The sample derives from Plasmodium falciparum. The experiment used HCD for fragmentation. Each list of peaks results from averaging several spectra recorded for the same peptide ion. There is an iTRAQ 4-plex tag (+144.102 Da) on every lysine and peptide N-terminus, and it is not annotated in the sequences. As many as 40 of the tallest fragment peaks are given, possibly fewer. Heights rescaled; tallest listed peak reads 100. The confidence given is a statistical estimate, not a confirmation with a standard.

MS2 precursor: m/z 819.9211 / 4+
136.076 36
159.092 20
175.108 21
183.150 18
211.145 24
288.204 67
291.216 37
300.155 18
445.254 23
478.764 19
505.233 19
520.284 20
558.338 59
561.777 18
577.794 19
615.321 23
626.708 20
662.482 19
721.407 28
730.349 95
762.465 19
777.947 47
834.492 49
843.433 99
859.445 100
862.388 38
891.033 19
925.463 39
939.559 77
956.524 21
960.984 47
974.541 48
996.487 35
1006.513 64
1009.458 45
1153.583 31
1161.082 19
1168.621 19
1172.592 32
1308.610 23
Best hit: QDQVDILTDLAAYFEEIGHPDSKDIR, probability 0.90
Modified residues: only the fixed ones
Monoisotopic mass: 3275.6554 Da
Backbone bonds with an ion: 11 of 25
Fragment assignments: imm Y 136.076 | y2 288.204 | DLA internal 300.155 | y7-18(2+) 478.764 | b4 615.321 | b5 730.349 | y5 762.465 | b6 843.433 | y14(2+) 925.463 | b7 956.524 | y15(2+) 960.984 | y7 974.541 | y19(2+) 1161.082 | y9 1168.621 | b9 1172.592